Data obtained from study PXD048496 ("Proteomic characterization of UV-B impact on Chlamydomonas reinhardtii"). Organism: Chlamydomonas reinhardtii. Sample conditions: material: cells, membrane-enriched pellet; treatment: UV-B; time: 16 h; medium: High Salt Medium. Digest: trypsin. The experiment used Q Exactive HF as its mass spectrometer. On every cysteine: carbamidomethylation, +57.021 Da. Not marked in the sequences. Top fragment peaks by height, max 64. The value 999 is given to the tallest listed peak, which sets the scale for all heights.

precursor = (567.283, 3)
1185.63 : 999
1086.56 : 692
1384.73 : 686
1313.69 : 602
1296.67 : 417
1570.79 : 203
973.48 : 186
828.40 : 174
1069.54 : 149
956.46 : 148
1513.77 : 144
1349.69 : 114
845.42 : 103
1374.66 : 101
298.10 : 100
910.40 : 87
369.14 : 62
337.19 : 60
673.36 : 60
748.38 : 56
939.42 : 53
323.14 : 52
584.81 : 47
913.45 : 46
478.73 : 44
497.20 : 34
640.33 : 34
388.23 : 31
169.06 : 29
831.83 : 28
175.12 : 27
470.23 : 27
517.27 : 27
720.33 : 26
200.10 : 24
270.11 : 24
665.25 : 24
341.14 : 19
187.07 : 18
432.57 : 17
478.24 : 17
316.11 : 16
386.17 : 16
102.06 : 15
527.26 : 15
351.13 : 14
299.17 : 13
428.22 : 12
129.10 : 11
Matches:
1. EGEAQVIQGDREVNR 0.99
Molecular formula: C68H114N24O27; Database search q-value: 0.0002; Species: Chlamydomonas reinhardtii
Interpreted peaks:
y1 +R	175.12
y3 +VN	388.23
y4 +E	517.27
y5²⁺ +R	337.19
y7 +GD	845.42
y8 +Q	973.48
y9 +I	1086.56
y10 +V	1185.63
y11 +Q	1313.69
y12 +A	1384.73
y13 +E	1513.77
y14 +G	1570.79
b2 +EG	187.07
b3 +E	316.11
y7-NH3	828.40
y8-NH3	956.46
y8-H2O²⁺	478.24
y8-NH3²⁺	478.73
y9-NH3	1069.54
y10-NH3²⁺	584.81
y11-NH3	1296.67
b2-H2O	169.06
b3-H2O	298.10
b4-H2O	369.14
b5-H2O	497.20
a1	102.06
internal-AQ	200.10
internal-AQV	299.17
internal-GEAQ	386.17